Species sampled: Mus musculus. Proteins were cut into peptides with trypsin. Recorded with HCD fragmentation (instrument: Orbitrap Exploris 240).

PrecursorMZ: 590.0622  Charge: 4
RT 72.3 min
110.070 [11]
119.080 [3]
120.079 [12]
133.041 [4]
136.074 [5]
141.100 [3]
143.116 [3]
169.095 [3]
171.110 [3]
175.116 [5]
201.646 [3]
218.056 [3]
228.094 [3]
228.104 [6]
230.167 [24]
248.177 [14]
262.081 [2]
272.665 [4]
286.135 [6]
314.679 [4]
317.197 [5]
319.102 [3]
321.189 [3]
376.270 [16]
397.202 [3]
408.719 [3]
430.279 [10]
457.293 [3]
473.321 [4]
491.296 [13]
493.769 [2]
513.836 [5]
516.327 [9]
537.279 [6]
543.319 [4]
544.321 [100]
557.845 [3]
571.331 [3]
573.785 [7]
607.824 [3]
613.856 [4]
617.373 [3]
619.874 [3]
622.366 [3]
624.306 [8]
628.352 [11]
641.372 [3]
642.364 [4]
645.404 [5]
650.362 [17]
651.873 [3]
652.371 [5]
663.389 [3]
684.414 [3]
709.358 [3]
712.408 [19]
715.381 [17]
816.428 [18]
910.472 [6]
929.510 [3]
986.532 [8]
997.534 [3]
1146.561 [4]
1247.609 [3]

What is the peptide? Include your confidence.
(+229.16)-SLNPALDGLTC(+57.02)GLTSHDK(+229.16)
Confidence: near certain, 99%

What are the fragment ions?
mz,ion
110.070,imm(H)
133.041,imm(C(cam))
141.100,internal PA-CO
143.116,internal GL-CO
169.095,internal PA
171.110,internal GL
218.056,internal C(+57.02)G
230.167,whole tag
262.081,internal TC(+57.02)
286.135,internal LDG
314.679,y3++
317.197,b1
319.102,internal TC(+57.02)G
376.270,y1
397.202,internal PALD
408.719,y5++
430.279,b2
491.296,y2
493.769,y7++
516.327,a3
544.321,b3
573.785,y8++
624.306,y9++
628.352,y3
641.372,b4
684.414,a5
709.358,y11++
712.408,b5
715.381,y4
816.428,y5
929.510,y6
986.532,y7
997.534,b8
1146.561,y8
1247.609,y9

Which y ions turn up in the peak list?
y1, y2, y3, y4, y5, y6, y7, y8, y9 and y11.